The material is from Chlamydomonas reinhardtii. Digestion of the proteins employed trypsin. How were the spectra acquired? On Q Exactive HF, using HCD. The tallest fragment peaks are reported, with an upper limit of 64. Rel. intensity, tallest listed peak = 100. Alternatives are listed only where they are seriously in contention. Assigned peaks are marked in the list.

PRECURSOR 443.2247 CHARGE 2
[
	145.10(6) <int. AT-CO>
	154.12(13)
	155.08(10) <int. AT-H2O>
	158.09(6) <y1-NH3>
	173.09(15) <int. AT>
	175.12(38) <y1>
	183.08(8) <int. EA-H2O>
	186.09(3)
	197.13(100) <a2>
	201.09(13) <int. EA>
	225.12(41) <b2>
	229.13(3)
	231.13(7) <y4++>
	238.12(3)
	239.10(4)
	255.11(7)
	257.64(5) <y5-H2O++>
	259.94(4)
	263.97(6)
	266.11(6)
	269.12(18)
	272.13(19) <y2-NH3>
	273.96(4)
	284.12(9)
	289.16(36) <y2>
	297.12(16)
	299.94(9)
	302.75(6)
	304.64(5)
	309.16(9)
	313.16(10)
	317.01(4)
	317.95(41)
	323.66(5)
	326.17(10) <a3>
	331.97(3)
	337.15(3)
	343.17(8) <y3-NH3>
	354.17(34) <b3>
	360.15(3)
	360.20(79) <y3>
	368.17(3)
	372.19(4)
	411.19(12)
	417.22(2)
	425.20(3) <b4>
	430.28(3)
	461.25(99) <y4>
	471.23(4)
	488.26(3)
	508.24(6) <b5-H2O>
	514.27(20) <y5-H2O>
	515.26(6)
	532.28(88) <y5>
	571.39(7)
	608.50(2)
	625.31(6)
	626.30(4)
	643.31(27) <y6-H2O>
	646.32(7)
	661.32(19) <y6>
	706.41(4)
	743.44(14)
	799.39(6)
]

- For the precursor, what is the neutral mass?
  884.435 Da [(m/z − 1.00728) × 2].

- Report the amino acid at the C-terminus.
  R = arginine.

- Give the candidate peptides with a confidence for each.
  (pyro)-QLEATANR
Posterior probability: 0.99

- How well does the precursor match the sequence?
  Calculated m/z: 443.2249; error: -0.4 ppm.

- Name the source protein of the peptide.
  Uncharacterized protein (CHLRE_09g386740v5, A0A2K3DCG6), residues 31 to 38.